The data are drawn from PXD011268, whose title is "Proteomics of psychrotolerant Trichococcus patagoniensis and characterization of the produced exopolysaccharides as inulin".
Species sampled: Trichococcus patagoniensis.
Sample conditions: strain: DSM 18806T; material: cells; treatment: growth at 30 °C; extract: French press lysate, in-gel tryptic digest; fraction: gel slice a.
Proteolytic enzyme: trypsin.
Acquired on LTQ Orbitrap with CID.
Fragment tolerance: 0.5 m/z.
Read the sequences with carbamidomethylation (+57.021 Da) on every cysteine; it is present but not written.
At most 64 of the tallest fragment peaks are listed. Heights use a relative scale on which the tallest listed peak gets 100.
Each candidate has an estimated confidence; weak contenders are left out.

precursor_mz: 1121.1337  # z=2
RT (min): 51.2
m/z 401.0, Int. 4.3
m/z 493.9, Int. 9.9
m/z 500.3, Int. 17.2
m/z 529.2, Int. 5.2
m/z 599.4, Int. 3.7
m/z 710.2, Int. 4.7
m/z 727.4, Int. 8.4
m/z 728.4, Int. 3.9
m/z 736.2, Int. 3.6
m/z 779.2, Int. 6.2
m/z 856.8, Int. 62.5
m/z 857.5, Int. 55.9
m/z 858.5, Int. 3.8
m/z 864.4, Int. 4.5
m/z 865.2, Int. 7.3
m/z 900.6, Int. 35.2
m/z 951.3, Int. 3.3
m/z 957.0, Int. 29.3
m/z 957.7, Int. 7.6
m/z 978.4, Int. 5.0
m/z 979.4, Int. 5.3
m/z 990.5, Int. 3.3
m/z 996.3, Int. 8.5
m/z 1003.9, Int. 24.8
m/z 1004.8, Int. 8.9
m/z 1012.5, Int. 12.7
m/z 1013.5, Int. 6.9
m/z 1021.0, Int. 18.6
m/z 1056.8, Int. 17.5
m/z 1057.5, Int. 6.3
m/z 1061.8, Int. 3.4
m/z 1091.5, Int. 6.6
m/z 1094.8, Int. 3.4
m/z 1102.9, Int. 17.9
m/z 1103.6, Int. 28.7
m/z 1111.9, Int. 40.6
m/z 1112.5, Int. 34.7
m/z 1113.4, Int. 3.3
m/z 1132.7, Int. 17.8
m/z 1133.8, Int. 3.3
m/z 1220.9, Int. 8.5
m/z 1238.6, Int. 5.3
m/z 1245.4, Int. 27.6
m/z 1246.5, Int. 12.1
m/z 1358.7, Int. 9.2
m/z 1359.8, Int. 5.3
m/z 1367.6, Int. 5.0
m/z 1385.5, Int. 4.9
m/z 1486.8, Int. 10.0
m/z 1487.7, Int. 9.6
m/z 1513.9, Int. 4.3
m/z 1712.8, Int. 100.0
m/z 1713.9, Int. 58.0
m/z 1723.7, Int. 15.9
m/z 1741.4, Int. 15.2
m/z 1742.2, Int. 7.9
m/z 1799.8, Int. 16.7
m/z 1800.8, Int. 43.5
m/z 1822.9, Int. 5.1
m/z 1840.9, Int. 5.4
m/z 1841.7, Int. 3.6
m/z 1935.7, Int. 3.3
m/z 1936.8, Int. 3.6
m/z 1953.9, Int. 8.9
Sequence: EAQLSPEQILEFEKVVILR
Probability: 0.99
Could also be: nothing close
Theoretical neutral mass: 2240.2416 Da; Matched intensity: 63%; Cleavages seen: 16 of 18; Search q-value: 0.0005; Protein match: Protein translocase subunit SecA (secA, A0A2T5IMH3); Order taken from the database: P6-E7, L18-R19
Ion assignments:
401.0  y(3)
500.3  y(4)
599.4  y(5)
727.4  y(6)
1003.9  y(8)
1132.7  y(9)
1358.7  y(11)
1486.8  y(12)
1712.8  y(14)
1799.8  y(15)
900.6  y(15)^2
957.0  y(16)^2
1021.0  y(17)^2
1056.8  y(18)^2
529.2  b(5)
996.3  b(9)
1238.6  b(11)
1385.5  b(12)
1840.9  b(16)
1953.9  b(17)
865.2  b(8)-18
978.4  b(9)-18
979.4  b(9)-17
1091.5  b(10)-18
1367.6  b(12)-18
1723.7  b(15)-18
1822.9  b(16)-18
856.8  y(14)^2 or y(7)
1111.9  precursor-18^2
728.4  y(6) M+1
1004.8  y(8) M+1
1133.8  y(9) M+1
1359.8  y(11) M+1
1487.7  y(12) M+1
1713.9  y(14) M+1